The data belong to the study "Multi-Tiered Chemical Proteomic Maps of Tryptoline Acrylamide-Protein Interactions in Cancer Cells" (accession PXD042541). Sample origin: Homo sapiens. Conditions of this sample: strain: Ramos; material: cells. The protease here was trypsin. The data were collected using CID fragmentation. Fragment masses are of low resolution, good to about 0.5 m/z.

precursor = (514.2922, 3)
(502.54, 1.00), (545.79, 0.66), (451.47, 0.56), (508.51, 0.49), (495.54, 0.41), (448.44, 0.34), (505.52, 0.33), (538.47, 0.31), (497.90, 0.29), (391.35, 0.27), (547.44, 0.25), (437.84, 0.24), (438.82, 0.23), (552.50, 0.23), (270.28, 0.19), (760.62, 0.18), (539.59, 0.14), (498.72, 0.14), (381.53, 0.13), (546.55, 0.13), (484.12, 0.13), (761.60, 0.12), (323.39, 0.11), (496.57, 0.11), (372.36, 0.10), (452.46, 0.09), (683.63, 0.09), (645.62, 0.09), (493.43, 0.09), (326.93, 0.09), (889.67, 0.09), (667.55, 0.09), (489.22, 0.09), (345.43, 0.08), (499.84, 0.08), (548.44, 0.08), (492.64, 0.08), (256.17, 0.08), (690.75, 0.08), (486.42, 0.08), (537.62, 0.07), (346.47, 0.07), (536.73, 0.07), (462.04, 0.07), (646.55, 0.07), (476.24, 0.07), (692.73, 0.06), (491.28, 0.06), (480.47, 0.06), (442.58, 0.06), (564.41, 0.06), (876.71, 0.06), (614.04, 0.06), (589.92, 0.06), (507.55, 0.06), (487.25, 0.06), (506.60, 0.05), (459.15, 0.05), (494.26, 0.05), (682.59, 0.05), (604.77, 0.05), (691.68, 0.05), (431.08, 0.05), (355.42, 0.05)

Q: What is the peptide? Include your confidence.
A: [TMTpro]-PHLENVVLC[Carbamidomethyl]R - 99%

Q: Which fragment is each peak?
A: {"270.28": "b2++", "326.93": "b3++", "391.35": "b4++", "448.44": "y3", "497.90": "b6++", "508.51": "prec-H2O+++", "538.47": "b7-H2O++", "547.44": "y4", "548.44": "y4 isotope", "760.62": "y6", "889.67": "y7"}

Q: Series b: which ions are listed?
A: b2, b3, b4 and b6.

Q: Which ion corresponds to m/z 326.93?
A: The identity of the m/z 326.93 peak is b3++: the first 3 residues (PHL), charge 2+.